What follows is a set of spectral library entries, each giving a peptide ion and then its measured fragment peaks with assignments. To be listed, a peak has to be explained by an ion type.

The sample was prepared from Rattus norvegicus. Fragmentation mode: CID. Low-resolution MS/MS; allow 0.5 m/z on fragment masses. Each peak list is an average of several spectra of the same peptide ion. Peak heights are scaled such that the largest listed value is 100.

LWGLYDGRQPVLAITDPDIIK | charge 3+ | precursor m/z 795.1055
585.4 (rel. int. 40) (y5)
586.5 (rel. int. 12) (y5 isotope)
633.4 (rel. int. 6) (b5)
643.7 (rel. int. 35) (b11^2+)
647.9 (rel. int. 11) (y12^2+)
699.7 (rel. int. 40) (b12^2+)
700.5 (rel. int. 53) (y6)
701.5 (rel. int. 10) (y6 isotope)
735.4 (rel. int. 100) (b13^2+)
818.7 (rel. int. 9) (y15^2+)
876.1 (rel. int. 13) (y16^2+)
900.3 (rel. int. 23) (b16^2+)
914.5 (rel. int. 36) (y8)
915.5 (rel. int. 16) (y8 isotope)
957.7 (rel. int. 35) (y17^2+)
961.6 (rel. int. 6) (b8)
985.7 (rel. int. 28) (y9)
986.6 (rel. int. 16) (y9 isotope)
1043.0 (rel. int. 39) (y19^2+)
1062.8 (rel. int. 14) (b19^2+)
1089.5 (rel. int. 10) (b9)
1098.7 (rel. int. 26) (y10)
1099.7 (rel. int. 10) (y10 isotope)
1119.2 (rel. int. 19) (b20^2+)
How sure: near certain

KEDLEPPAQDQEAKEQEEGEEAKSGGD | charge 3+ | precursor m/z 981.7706
463.2 (rel. int. 3) (y5)
534.3 (rel. int. 5) (y6)
535.3 (rel. int. 2) (y6 isotope)
615.3 (rel. int. 14) (b5)
616.3 (rel. int. 2) (b5 isotope)
663.2 (rel. int. 3) (y7)
880.5 (rel. int. 3) (b8)
902.7 (rel. int. 14) (y17-NH3^2+)
1107.7 (rel. int. 12) (y21-H2O^2+ or y11)
1156.2 (rel. int. 16) (y22-H2O^2+)
1165.3 (rel. int. 100) (y22^2+)
1241.3 (rel. int. 13) (b22^2+)
1380.7 (rel. int. 4) (b12)
1408.4 (rel. int. 9) (y26^2+)
How sure: near certain

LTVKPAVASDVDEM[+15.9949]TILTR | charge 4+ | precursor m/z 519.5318
497.9 (rel. int. 29) (y8^2+)
502.2 (rel. int. 100) (y4)
511.4 (rel. int. 67) (a5)
How sure: near certain

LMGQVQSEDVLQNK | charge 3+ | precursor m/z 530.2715
217.1 (rel. int. 5) (a2)
245.1 (rel. int. 6) (b2)
261.2 (rel. int. 15) (y2)
329.2 (rel. int. 13) (b6^2+)
371.2 (rel. int. 11) (y3-H2O)
389.2 (rel. int. 48) (y3)
390.3 (rel. int. 7) (y3 isotope)
423.3 (rel. int. 5) (y7^2+)
428.4 (rel. int. 20) (b8-H2O^2+)
430.2 (rel. int. 19) (b4)
431.2 (rel. int. 6) (b4 isotope)
437.3 (rel. int. 15) (b8^2+)
467.0 (rel. int. 27) (y8^2+)
484.3 (rel. int. 7) (y4-H2O)
494.9 (rel. int. 13) (b9^2+)
502.3 (rel. int. 100) (y4)
503.3 (rel. int. 22) (y4 isotope)
512.3 (rel. int. 28) (b5-NH3)
544.4 (rel. int. 37) (b10^2+)
580.5 (rel. int. 18) (y10^2+)
600.8 (rel. int. 31) (b11^2+)
601.4 (rel. int. 39) (y5)
602.4 (rel. int. 7) (y5 isotope)
640.3 (rel. int. 6) (b6-NH3)
641.3 (rel. int. 3) (b6-NH3 isotope)
657.3 (rel. int. 35) (b6)
658.3 (rel. int. 12) (b6 isotope)
672.7 (rel. int. 15) (y12^2+)
699.4 (rel. int. 5) (y6-NH3)
716.4 (rel. int. 36) (y6)
717.4 (rel. int. 13) (y6 isotope)
722.1 (rel. int. 10) (b13^2+)
744.3 (rel. int. 5) (b7)
845.5 (rel. int. 5) (y7)
932.5 (rel. int. 14) (y8)
933.5 (rel. int. 6) (y8 isotope)
988.4 (rel. int. 30) (b9)
989.5 (rel. int. 13) (b9 isotope)
1087.5 (rel. int. 28) (b10)
1088.5 (rel. int. 14) (b10 isotope)
How sure: near certain

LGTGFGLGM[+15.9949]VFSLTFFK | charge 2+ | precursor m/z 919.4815
294.2 (rel. int. 4) (y2)
441.2 (rel. int. 11) (y3)
458.1 (rel. int. 11) (b5-H2O)
515.2 (rel. int. 13) (b6-H2O)
516.3 (rel. int. 5) (b6-H2O isotope)
542.2 (rel. int. 30) (y4)
543.3 (rel. int. 11) (y4 isotope)
628.2 (rel. int. 52) (b7-H2O)
629.3 (rel. int. 23) (b7-H2O isotope)
655.4 (rel. int. 9) (y5)
685.3 (rel. int. 10) (b8-H2O)
686.3 (rel. int. 4) (b8-H2O isotope)
742.3 (rel. int. 33) (y6)
743.4 (rel. int. 13) (y6 isotope)
755.7 (rel. int. 12) (y13^2+)
784.0 (rel. int. 11) (y14^2+)
832.4 (rel. int. 12) (b9-H2O)
833.4 (rel. int. 4) (b9-H2O isotope)
889.2 (rel. int. 63) (y7)
890.3 (rel. int. 25) (y7 isotope)
931.4 (rel. int. 6) (b10-H2O)
971.6 (rel. int. 2) (y8-NH3)
988.3 (rel. int. 23) (y8)
989.4 (rel. int. 14) (y8 isotope)
1078.4 (rel. int. 20) (b11-H2O)
1079.4 (rel. int. 15) (b11-H2O isotope)
1135.4 (rel. int. 17) (y9)
1136.4 (rel. int. 13) (y9 isotope)
1175.4 (rel. int. 2) (y10-NH3)
1192.3 (rel. int. 100) (y10)
1193.4 (rel. int. 71) (y10 isotope)
1278.5 (rel. int. 8) (b13-H2O)
1305.5 (rel. int. 8) (y11)
1362.6 (rel. int. 44) (y12)
1363.5 (rel. int. 43) (y12 isotope)
1673.7 (rel. int. 5) (b16-H2O)
1674.6 (rel. int. 5) (b16-H2O isotope)
How sure: near certain